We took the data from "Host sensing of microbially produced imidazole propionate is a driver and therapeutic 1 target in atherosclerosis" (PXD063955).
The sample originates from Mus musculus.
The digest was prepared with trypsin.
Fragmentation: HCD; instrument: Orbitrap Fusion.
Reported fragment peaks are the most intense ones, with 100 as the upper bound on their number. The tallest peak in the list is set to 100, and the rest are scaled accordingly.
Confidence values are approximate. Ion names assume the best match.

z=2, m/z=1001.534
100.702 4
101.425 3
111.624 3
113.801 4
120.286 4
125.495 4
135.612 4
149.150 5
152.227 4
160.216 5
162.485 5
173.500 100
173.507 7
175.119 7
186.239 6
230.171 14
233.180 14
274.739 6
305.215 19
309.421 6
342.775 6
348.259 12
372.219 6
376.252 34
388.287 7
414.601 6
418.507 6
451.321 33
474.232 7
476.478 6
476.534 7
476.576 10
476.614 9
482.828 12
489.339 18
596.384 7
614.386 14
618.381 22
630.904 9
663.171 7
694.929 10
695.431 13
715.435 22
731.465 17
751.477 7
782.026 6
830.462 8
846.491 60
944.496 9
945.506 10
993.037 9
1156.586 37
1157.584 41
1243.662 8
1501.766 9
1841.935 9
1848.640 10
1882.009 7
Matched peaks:
tag ion 305.215
a1 348.259
b1 376.252
y1 451.321
b2 489.339
y2 614.386
b3 618.381
y3 715.435
b4 731.465
y4 830.462
b5 846.491
y5 944.496
y5 M+1 945.506
y7 1156.586
y7 M+1 1157.584
Interpretation: (tmtpro)-ALELDPDNDTYK(tmtpro)
Confidence: 99%
Could also be: none
Protein: Small glutamine-rich tetratricopeptide repeat-containing protein alpha (Sgta, Q8BJU0); Location: 186-197; Neutral mass: 2001.053 Da